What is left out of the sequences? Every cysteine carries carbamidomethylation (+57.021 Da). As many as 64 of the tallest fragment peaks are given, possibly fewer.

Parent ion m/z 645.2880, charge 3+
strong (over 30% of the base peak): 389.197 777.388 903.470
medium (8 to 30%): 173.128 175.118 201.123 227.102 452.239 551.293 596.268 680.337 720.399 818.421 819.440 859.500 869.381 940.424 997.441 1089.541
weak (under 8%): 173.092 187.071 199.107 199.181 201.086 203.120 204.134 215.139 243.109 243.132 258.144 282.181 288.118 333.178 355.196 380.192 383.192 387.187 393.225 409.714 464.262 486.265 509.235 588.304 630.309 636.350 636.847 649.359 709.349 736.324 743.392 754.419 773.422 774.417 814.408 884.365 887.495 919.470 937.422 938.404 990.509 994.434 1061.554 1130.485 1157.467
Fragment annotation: 175.118 -> y1 +R | 393.225 -> y3 +AF | 464.262 -> y4 +A | 551.293 -> y5 +S | 680.337 -> y6 +E | 777.388 -> y7 +P | 389.197 -> y7++ | 937.422 -> y8 +C | 994.434 -> y9 +G | 243.132 -> b2 +IE | 509.235 -> b4 +EH | 596.268 -> b5 +S | 709.349 -> b6 +L | 869.381 -> b7 +C | 940.424 -> b8 +A | 997.441 -> b9 +G | 1157.467 -> b10 +C | 380.192 -> y7-H2O++ | 215.139 -> a2 | 173.128 -> int SL-CO | 199.107 -> int PE-CO | 201.123 -> int SL | 227.102 -> int PE | 288.118 -> int ESA
Peptide call: IEEHSLCAGCPESAAFR
Reliability: confident, 99%
PTMs: only the fixed ones
Molecular formula: C80H124N24O28S2
Calculated mass: 1932.8458 Da
Precursor mass error: -1.9 ppm
Share of listed intensity explained: 57%
Protein's organism: Aquifex aeolicus
Observed mass: 1932.842 Da
Cleavage: one end was not made by the enzyme

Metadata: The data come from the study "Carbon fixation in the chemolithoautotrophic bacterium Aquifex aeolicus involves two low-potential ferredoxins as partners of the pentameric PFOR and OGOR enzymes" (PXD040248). Species: Aquifex aeolicus. Experimental condition: strain: VF5; material: cells; medium: SME mineral medium with thiosulfate under H2/CO2; time: late exponential phase; extract: total protein extract (5% SDS), S-Trap digestion. The proteins underwent trypsin digestion. The instrument in this experiment was Q Exactive; ions were fragmented by HCD.